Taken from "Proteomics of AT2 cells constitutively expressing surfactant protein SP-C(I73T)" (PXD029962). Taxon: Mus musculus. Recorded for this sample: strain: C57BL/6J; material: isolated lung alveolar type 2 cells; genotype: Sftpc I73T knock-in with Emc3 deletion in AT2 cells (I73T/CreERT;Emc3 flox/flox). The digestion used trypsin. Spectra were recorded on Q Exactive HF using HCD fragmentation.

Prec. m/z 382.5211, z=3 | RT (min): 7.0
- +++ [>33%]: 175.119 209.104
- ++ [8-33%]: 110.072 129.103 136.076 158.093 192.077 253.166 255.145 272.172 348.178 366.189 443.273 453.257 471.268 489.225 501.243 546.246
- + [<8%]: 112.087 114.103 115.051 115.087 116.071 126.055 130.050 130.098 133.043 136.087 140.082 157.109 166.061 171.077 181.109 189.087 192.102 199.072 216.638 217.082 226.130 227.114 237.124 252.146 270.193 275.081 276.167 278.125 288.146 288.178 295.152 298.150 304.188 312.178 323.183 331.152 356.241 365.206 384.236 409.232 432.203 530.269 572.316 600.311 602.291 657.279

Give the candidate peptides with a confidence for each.
IRGGSEGGC[+57.0215]PR (0.99)

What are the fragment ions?
112.087: immonium R-NH3; 115.051: int. GG; 133.043: immonium C(cam); 157.109: y1-H2O; 158.093: y1-NH3; 175.119: y1; 189.087: int. SE-CO; 199.072: int. SE-H2O; 217.082: int. SE; 253.166: b2-NH3; 255.145: y2-NH3; 270.193: b2; 272.172: y2; 275.081: int. GGC[+57.0215]; 356.241: a4; 384.236: b4; 432.203: y3; 443.273: a5; 453.257: b5-H2O; 471.268: b5; 489.225: y4; 546.246: y5; 572.316: a6; 600.311: b6; 657.279: y6-H2O

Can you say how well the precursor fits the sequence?
m/z (calc) = 382.5209; error = +0.6 ppm.

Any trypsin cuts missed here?
Cleavage was missed after R2, for a total of 1.